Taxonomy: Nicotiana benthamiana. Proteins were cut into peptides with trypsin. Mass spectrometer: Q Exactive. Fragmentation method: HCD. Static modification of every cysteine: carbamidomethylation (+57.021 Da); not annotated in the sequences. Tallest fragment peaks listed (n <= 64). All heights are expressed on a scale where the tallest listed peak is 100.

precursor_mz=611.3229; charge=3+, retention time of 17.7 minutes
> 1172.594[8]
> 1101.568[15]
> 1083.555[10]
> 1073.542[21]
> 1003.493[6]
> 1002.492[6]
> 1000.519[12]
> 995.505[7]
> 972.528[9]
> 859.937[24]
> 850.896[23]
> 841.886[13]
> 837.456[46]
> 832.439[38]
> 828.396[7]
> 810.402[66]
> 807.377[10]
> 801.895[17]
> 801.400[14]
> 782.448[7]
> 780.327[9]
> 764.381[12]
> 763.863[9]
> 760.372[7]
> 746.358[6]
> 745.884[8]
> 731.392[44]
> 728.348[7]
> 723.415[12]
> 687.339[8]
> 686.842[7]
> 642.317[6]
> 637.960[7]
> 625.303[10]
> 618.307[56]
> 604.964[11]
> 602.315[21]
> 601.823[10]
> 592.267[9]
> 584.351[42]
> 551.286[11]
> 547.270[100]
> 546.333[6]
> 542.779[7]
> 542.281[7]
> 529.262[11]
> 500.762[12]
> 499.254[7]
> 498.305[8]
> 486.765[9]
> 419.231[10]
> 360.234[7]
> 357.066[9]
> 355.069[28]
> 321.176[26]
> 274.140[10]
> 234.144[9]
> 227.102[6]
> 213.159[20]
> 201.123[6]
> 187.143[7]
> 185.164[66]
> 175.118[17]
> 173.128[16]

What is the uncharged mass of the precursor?
1830.947 Da, which is the difference m/z − 1.00728 multiplied by 3.

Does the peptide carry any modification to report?
Nope.

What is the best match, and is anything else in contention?
LVERPQNYTLAPESSK (99%)

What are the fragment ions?
234.144 -> y2, 321.176 -> y3, 547.270 -> y5, 274.140 -> y5++, 618.307 -> y6, 731.392 -> y7, 832.439 -> y8, 995.505 -> y9, 745.884 -> y13++, 810.402 -> y14++, 859.937 -> y15++, 213.159 -> b2, 498.305 -> b4, 723.415 -> b6, 837.456 -> b7, 419.231 -> b7++, 1000.519 -> b8, 500.762 -> b8++, 1101.568 -> b9, 551.286 -> b9++, 529.262 -> y5-H2O, 801.400 -> y14-H2O++, 801.895 -> y14-NH3++, 1083.555 -> b9-H2O, 542.281 -> b9-H2O++, 542.779 -> b9-NH3++, 185.164 -> a2, 972.528 -> a8, 227.102 -> internal PE

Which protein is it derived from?
Coatomer subunit beta (LOC104230387, A0A1U7WSC0, Nicotiana sylvestris), residues 770 to 785; the same sequence is also encoded elsewhere (other genes: 5).

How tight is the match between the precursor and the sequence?
Expected m/z 611.3231; deviation -0.4 ppm.

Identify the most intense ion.
The ion observed at m/z 547.270 is y5. It represents the last 5 residues (PESSK), charge 1+.

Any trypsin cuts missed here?
No missed cleavages.